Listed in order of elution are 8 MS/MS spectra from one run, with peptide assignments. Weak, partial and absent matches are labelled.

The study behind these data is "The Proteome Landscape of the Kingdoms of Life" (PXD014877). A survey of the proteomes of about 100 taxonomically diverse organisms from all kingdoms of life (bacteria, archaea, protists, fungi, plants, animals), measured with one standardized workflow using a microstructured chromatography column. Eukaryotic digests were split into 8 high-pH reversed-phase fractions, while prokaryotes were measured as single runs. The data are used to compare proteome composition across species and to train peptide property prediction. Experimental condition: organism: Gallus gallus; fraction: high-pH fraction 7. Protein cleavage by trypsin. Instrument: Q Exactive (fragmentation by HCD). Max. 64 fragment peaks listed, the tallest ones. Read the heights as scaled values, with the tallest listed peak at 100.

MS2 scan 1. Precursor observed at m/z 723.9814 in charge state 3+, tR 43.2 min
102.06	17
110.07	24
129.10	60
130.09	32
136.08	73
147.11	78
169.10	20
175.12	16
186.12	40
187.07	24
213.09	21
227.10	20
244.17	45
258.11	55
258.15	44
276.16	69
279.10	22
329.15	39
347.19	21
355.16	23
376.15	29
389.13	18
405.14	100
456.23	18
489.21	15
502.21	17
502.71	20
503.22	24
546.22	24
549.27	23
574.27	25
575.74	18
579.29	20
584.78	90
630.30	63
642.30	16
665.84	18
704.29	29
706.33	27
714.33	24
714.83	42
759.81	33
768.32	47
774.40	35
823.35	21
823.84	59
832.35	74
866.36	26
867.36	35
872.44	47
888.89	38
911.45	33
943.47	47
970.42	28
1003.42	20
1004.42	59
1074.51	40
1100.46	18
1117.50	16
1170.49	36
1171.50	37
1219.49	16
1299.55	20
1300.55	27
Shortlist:
1. ETYIQQEQGESSN[Deamidated]DRNDR 0.50
2. ETYIQQEQGESSNDRN[Deamidated]DR 0.25
Same sequence; the site is what is uncertain.
Precursor neutral mass: 2168.922 Da
Marked peaks, taking the likeliest candidate:
102.06	17	a1
110.07	24	n/a
129.10	60	n/a
130.09	32	n/a
136.08	73	Imm-Y
147.11	78	n/a
169.10	20	n/a
175.12	16	y1
186.12	40	n/a
187.07	24	n/a
213.09	21	b2-H2O
227.10	20	n/a
244.17	45	n/a
258.11	55	n/a
258.15	44	n/a
276.16	69	n/a
279.10	22	n/a
329.15	39	n/a
347.19	21	n/a
355.16	23	n/a
376.15	29	b3-H2O
389.13	18	n/a
405.14	100	n/a
456.23	18	n/a
489.21	15	n/a
502.21	17	n/a
502.71	20	n/a
503.22	24	n/a
546.22	24	n/a
549.27	23	n/a
574.27	25	n/a
575.74	18	y10^2+
579.29	20	n/a
584.78	90	n/a
630.30	63	n/a
642.30	16	n/a
665.84	18	n/a
704.29	29	y12^2+
706.33	27	n/a
714.33	24	n/a
714.83	42	n/a
759.81	33	y13-NH3^2+
768.32	47	y13^2+
774.40	35	n/a
823.35	21	y14-H2O^2+
823.84	59	y14-NH3^2+
832.35	74	y14^2+
866.36	26	n/a
867.36	35	n/a
872.44	47	n/a
888.89	38	y15^2+
911.45	33	n/a
943.47	47	n/a
970.42	28	y16^2+
1003.42	20	n/a
1004.42	59	n/a
1074.51	40	n/a
1100.46	18	n/a
1117.50	16	n/a
1170.49	36	n/a
1171.50	37	n/a
1219.49	16	n/a
1299.55	20	n/a
1300.55	27	n/a

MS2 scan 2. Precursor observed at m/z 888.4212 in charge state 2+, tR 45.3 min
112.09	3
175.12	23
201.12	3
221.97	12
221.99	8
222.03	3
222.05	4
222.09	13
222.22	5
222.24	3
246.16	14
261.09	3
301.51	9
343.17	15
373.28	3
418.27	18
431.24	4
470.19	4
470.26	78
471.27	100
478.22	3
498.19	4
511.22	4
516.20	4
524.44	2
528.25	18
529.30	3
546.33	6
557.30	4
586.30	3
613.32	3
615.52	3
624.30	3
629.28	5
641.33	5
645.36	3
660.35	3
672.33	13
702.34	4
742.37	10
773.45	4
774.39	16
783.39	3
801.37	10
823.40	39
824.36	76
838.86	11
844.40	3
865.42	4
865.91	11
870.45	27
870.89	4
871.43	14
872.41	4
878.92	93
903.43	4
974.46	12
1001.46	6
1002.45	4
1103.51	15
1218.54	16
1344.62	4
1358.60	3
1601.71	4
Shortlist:
1. EASLRDEAENTQANAR at M+1 0.99
Organism: Gallus gallus
Precursor neutral mass: 1774.828 Da (M+1 peak)
Marked peaks:
112.09	3	Imm-R-NH3
175.12	23	y1
201.12	3	n/a
221.97	12	n/a
221.99	8	n/a
222.03	3	n/a
222.05	4	n/a
222.09	13	n/a
222.22	5	n/a
222.24	3	n/a
246.16	14	y2
261.09	3	n/a
301.51	9	n/a
343.17	15	y3-NH3
373.28	3	n/a
418.27	18	n/a
431.24	4	y4
470.19	4	n/a
470.26	78	n/a
471.27	100	n/a
478.22	3	n/a
498.19	4	n/a
511.22	4	n/a
516.20	4	n/a
524.44	2	n/a
528.25	18	n/a
529.30	3	n/a
546.33	6	n/a
557.30	4	b5
586.30	3	n/a
613.32	3	n/a
615.52	3	n/a
624.30	3	n/a
629.28	5	n/a
641.33	5	n/a
645.36	3	n/a
660.35	3	y6
672.33	13	b6
702.34	4	n/a
742.37	10	n/a
773.45	4	n/a
774.39	16	y7
783.39	3	n/a
801.37	10	b7
823.40	39	y15^2+
824.36	76	n/a
838.86	11	n/a
844.40	3	n/a
865.42	4	n/a
865.91	11	n/a
870.45	27	n/a
870.89	4	n/a
871.43	14	n/a
872.41	4	b8
878.92	93	prec-H2O^2+
903.43	4	y8
974.46	12	y9
1001.46	6	b9
1002.45	4	n/a
1103.51	15	y10
1218.54	16	y11
1344.62	4	b12
1358.60	3	n/a
1601.71	4	n/a

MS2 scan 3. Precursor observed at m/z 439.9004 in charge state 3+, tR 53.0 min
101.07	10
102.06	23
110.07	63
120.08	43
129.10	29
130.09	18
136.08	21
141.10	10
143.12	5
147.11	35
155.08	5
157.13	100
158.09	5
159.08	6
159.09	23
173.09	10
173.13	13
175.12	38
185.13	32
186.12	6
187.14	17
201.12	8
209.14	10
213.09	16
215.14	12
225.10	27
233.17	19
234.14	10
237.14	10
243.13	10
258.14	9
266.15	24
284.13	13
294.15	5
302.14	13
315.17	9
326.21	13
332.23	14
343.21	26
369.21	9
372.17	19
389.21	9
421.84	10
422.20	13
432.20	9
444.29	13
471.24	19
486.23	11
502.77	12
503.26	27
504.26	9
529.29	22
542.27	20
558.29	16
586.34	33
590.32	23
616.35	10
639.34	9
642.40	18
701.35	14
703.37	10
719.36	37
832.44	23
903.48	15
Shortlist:
1. ALETAIEEEK[Carbamidomethyl]K 0.75
Precursor neutral mass: 1316.679 Da
Marked peaks:
101.07	10	n/a
102.06	23	Imm-E
110.07	63	n/a
120.08	43	n/a
129.10	29	y1-H2O
130.09	18	y1-NH3
136.08	21	n/a
141.10	10	n/a
143.12	5	n/a
147.11	35	y1
155.08	5	n/a
157.13	100	a2
158.09	5	n/a
159.08	6	n/a
159.09	23	n/a
173.09	10	n/a
173.13	13	n/a
175.12	38	n/a
185.13	32	b2
186.12	6	n/a
187.14	17	n/a
201.12	8	n/a
209.14	10	n/a
213.09	16	n/a
215.14	12	n/a
225.10	27	n/a
233.17	19	n/a
234.14	10	n/a
237.14	10	n/a
243.13	10	n/a
258.14	9	n/a
266.15	24	n/a
284.13	13	ETA-H2O internal
294.15	5	n/a
302.14	13	ETA internal
315.17	9	n/a
326.21	13	n/a
332.23	14	y2
343.21	26	n/a
369.21	9	n/a
372.17	19	n/a
389.21	9	n/a
421.84	10	n/a
422.20	13	n/a
432.20	9	n/a
444.29	13	n/a
471.24	19	n/a
486.23	11	n/a
502.77	12	y8^2+
503.26	27	n/a
504.26	9	n/a
529.29	22	n/a
542.27	20	n/a
558.29	16	y9-H2O^2+
586.34	33	n/a
590.32	23	y4
616.35	10	n/a
639.34	9	n/a
642.40	18	n/a
701.35	14	y5-H2O
703.37	10	n/a
719.36	37	y5
832.44	23	y6
903.48	15	y7

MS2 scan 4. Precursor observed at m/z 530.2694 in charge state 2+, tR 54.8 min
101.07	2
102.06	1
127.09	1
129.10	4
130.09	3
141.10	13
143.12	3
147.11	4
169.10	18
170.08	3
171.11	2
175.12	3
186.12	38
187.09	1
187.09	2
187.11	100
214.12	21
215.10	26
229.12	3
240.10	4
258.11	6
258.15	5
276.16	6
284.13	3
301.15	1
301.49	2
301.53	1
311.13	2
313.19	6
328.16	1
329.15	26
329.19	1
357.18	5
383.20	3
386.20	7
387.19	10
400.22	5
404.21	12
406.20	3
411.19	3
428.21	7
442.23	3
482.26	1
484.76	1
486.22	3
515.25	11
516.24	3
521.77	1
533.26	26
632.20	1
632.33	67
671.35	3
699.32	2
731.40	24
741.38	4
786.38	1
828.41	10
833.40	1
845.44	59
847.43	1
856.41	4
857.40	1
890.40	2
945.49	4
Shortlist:
1. N[Deamidated]VNVVEQEK 0.95
Precursor neutral mass: 1058.524 Da
Marked peaks:
101.07	2	Imm-Q
102.06	1	Imm-E
127.09	1	n/a
129.10	4	y1-H2O
130.09	3	y1-NH3
141.10	13	n/a
143.12	3	n/a
147.11	4	y1
169.10	18	n/a
170.08	3	n/a
171.11	2	n/a
175.12	3	n/a
186.12	38	VN-CO internal
187.09	1	n/a
187.09	2	n/a
187.11	100	a2
214.12	21	VN internal
215.10	26	b2
229.12	3	VE internal
240.10	4	EQ-H2O internal
258.11	6	EQ internal
258.15	5	y2-H2O
276.16	6	y2
284.13	3	n/a
301.15	1	a3
301.49	2	n/a
301.53	1	n/a
311.13	2	b3-H2O
313.19	6	VNV internal
328.16	1	n/a
329.15	26	b3
329.19	1	n/a
357.18	5	VEQ internal
383.20	3	n/a
386.20	7	y3-H2O
387.19	10	y3-NH3
400.22	5	a4
404.21	12	y3
406.20	3	n/a
411.19	3	b4-NH3
428.21	7	b4
442.23	3	NVVE internal
482.26	1	n/a
484.76	1	n/a
486.22	3	VEQE internal
515.25	11	y4-H2O
516.24	3	n/a
521.77	1	n/a
533.26	26	y4
632.20	1	n/a
632.33	67	y5
671.35	3	n/a
699.32	2	n/a
731.40	24	y6
741.38	4	n/a
786.38	1	n/a
828.41	10	y7-NH3
833.40	1	n/a
845.44	59	y7
847.43	1	n/a
856.41	4	n/a
857.40	1	n/a
890.40	2	n/a
945.49	4	n/a

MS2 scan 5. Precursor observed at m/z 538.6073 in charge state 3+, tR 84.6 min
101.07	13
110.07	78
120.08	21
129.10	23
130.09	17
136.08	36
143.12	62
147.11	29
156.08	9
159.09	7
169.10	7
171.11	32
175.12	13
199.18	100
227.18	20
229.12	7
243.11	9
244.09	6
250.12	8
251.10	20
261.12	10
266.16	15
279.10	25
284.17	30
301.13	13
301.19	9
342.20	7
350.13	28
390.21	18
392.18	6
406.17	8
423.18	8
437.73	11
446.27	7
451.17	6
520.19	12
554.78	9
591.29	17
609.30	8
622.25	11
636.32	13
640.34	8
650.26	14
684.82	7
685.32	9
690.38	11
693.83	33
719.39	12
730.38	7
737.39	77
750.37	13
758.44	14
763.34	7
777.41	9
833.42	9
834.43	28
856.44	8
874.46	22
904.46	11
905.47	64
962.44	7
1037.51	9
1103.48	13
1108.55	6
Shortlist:
1. LLDYAYHPNLEHK at M+1 0.99
Organism: Gallus gallus
Precursor neutral mass: 1612.800 Da (M+1 peak)
Marked peaks:
101.07	13	n/a
110.07	78	Imm-H
120.08	21	n/a
129.10	23	y1-H2O
130.09	17	y1-NH3
136.08	36	Imm-Y
143.12	62	n/a
147.11	29	y1
156.08	9	n/a
159.09	7	n/a
169.10	7	n/a
171.11	32	n/a
175.12	13	n/a
199.18	100	a2
227.18	20	b2
229.12	7	LD internal
243.11	9	n/a
244.09	6	n/a
250.12	8	n/a
251.10	20	DY-CO internal
261.12	10	n/a
266.16	15	y2-H2O
279.10	25	DY internal
284.17	30	y2
301.13	13	YH internal
301.19	9	n/a
342.20	7	b3
350.13	28	DYA internal
390.21	18	n/a
392.18	6	LDY internal
406.17	8	n/a
423.18	8	n/a
437.73	11	y7^2+
446.27	7	n/a
451.17	6	n/a
520.19	12	n/a
554.78	9	y9^2+
591.29	17	PNLEH internal
609.30	8	n/a
622.25	11	n/a
636.32	13	y10^2+
640.34	8	y5
650.26	14	n/a
684.82	7	y11-H2O^2+
685.32	9	y11-NH3^2+
690.38	11	n/a
693.83	33	y11^2+
719.39	12	y6-H2O
730.38	7	n/a
737.39	77	y6
750.37	13	y12^2+
758.44	14	n/a
763.34	7	n/a
777.41	9	n/a
833.42	9	n/a
834.43	28	n/a
856.44	8	y7-H2O
874.46	22	y7
904.46	11	n/a
905.47	64	n/a
962.44	7	n/a
1037.51	9	y8
1103.48	13	n/a
1108.55	6	y9

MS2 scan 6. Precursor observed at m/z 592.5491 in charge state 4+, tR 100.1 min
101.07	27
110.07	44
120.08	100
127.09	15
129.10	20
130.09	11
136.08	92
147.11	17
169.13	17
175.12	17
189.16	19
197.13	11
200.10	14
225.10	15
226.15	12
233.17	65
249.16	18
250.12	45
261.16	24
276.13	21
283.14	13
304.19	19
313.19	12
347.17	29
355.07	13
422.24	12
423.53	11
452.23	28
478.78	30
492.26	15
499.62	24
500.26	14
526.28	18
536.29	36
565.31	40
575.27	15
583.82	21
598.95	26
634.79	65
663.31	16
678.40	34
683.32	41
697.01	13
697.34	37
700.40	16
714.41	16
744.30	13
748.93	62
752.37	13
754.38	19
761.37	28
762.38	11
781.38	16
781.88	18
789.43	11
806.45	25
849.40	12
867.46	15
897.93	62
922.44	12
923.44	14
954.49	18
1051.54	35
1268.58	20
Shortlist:
1. IFQALPHEN[Deamidated]QHPSLTGYQTGK 0.60
2. IFQALPHENQ[Deamidated]HPSLTGYQTGK 0.20
Same sequence; the site is what is uncertain.
Organism: Gallus gallus
Precursor neutral mass: 2366.167 Da
Marked peaks, taking the likeliest candidate:
101.07	27	Imm-Q
110.07	44	Imm-H
120.08	100	Imm-F
127.09	15	n/a
129.10	20	y1-H2O
130.09	11	y1-NH3
136.08	92	Imm-Y
147.11	17	y1
169.13	17	n/a
175.12	17	n/a
189.16	19	n/a
197.13	11	n/a
200.10	14	n/a
225.10	15	n/a
226.15	12	n/a
233.17	65	a2
249.16	18	n/a
250.12	45	n/a
261.16	24	b2
276.13	21	n/a
283.14	13	n/a
304.19	19	n/a
313.19	12	QAL internal
347.17	29	FQA internal
355.07	13	n/a
422.24	12	n/a
423.53	11	n/a
452.23	28	n/a
478.78	30	n/a
492.26	15	n/a
499.62	24	n/a
500.26	14	n/a
526.28	18	y10^2+
536.29	36	n/a
565.31	40	n/a
575.27	15	n/a
583.82	21	n/a
598.95	26	y16^3+
634.79	65	n/a
663.31	16	n/a
678.40	34	n/a
683.32	41	n/a
697.01	13	n/a
697.34	37	n/a
700.40	16	n/a
714.41	16	n/a
744.30	13	n/a
748.93	62	n/a
752.37	13	n/a
754.38	19	y7
761.37	28	n/a
762.38	11	n/a
781.38	16	n/a
781.88	18	n/a
789.43	11	b7-H2O
806.45	25	n/a
849.40	12	y15^2+
867.46	15	y8
897.93	62	y16^2+
922.44	12	n/a
923.44	14	n/a
954.49	18	y9
1051.54	35	y10
1268.58	20	n/a

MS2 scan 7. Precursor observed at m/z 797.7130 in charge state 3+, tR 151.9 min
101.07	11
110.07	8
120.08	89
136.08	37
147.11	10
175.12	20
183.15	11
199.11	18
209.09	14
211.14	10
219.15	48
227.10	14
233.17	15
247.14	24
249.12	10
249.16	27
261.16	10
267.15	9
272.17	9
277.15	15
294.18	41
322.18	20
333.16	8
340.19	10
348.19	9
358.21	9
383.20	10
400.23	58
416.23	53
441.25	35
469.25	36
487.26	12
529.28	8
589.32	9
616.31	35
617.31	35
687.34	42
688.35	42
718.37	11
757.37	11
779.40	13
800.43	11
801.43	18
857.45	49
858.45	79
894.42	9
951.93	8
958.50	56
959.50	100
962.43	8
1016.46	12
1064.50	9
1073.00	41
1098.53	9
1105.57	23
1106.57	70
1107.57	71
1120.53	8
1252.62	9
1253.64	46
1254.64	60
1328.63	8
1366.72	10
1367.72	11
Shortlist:
1. FVLEDGAHH[Carbamidomethyl]MVDSNEFAFIR 0.20
2. FVLEDGAH[Carbamidomethyl]HMVDSNEFAFIR 0.20
Same sequence; the site is what is uncertain.
Precursor neutral mass: 2390.117 Da
Marked peaks, taking the likeliest candidate:
101.07	11	n/a
110.07	8	Imm-H
120.08	89	Imm-F
136.08	37	n/a
147.11	10	n/a
175.12	20	y1
183.15	11	n/a
199.11	18	n/a
209.09	14	n/a
211.14	10	n/a
219.15	48	a2
227.10	14	n/a
233.17	15	n/a
247.14	24	b2
249.12	10	n/a
249.16	27	n/a
261.16	10	n/a
267.15	9	n/a
272.17	9	n/a
277.15	15	n/a
294.18	41	n/a
322.18	20	n/a
333.16	8	n/a
340.19	10	n/a
348.19	9	n/a
358.21	9	n/a
383.20	10	y6-NH3^2+
400.23	58	n/a
416.23	53	n/a
441.25	35	n/a
469.25	36	n/a
487.26	12	n/a
529.28	8	n/a
589.32	9	n/a
616.31	35	n/a
617.31	35	n/a
687.34	42	n/a
688.35	42	n/a
718.37	11	n/a
757.37	11	n/a
779.40	13	n/a
800.43	11	n/a
801.43	18	n/a
857.45	49	n/a
858.45	79	n/a
894.42	9	y15^2+
951.93	8	y16^2+
958.50	56	n/a
959.50	100	n/a
962.43	8	n/a
1016.46	12	y17^2+
1064.50	9	n/a
1073.00	41	y18^2+
1098.53	9	y9
1105.57	23	n/a
1106.57	70	n/a
1107.57	71	n/a
1120.53	8	n/a
1252.62	9	n/a
1253.64	46	n/a
1254.64	60	n/a
1328.63	8	y11
1366.72	10	n/a
1367.72	11	n/a

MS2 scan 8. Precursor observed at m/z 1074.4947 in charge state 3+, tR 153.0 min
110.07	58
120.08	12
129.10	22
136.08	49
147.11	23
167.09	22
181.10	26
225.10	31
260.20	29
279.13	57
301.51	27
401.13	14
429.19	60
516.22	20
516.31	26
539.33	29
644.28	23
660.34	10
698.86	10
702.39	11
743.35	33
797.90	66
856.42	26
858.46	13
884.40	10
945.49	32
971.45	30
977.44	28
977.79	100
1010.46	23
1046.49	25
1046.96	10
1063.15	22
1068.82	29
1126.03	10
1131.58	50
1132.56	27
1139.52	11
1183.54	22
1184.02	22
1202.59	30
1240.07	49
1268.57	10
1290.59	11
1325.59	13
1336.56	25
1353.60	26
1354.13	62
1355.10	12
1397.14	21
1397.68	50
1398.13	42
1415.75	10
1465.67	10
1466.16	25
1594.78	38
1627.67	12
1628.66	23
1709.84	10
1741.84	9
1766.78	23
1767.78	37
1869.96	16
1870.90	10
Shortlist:
1. YQHSGAVLDC[Carbamidomethyl]AFYDPTH[Carbamidomethyl]AWSGGLDQQLK 0.70
Precursor neutral mass: 3220.462 Da
Marked peaks:
110.07	58	Imm-H
120.08	12	Imm-F
129.10	22	y1-H2O
136.08	49	Imm-Y
147.11	23	y1
167.09	22	n/a
181.10	26	n/a
225.10	31	HS internal
260.20	29	y2
279.13	57	n/a
301.51	27	n/a
401.13	14	n/a
429.19	60	b3
516.22	20	b4
516.31	26	y4
539.33	29	n/a
644.28	23	b6
660.34	10	n/a
698.86	10	y12^2+
702.39	11	n/a
743.35	33	b7
797.90	66	y14^2+
856.42	26	b8
858.46	13	y8
884.40	10	n/a
945.49	32	y9
971.45	30	b9
977.44	28	n/a
977.79	100	n/a
1010.46	23	n/a
1046.49	25	n/a
1046.96	10	n/a
1063.15	22	n/a
1068.82	29	prec-NH3^3+
1126.03	10	y19^2+
1131.58	50	y10
1132.56	27	n/a
1139.52	11	n/a
1183.54	22	y20^2+
1184.02	22	n/a
1202.59	30	n/a
1240.07	49	y21^2+
1268.57	10	n/a
1290.59	11	n/a
1325.59	13	n/a
1336.56	25	n/a
1353.60	26	b24^2+
1354.13	62	n/a
1355.10	12	n/a
1397.14	21	y25^2+
1397.68	50	n/a
1398.13	42	n/a
1415.75	10	n/a
1465.67	10	y26^2+
1466.16	25	n/a
1594.78	38	y14
1627.67	12	b14
1628.66	23	b14 iso1
1709.84	10	y15
1741.84	9	n/a
1766.78	23	n/a
1767.78	37	n/a
1869.96	16	n/a
1870.90	10	n/a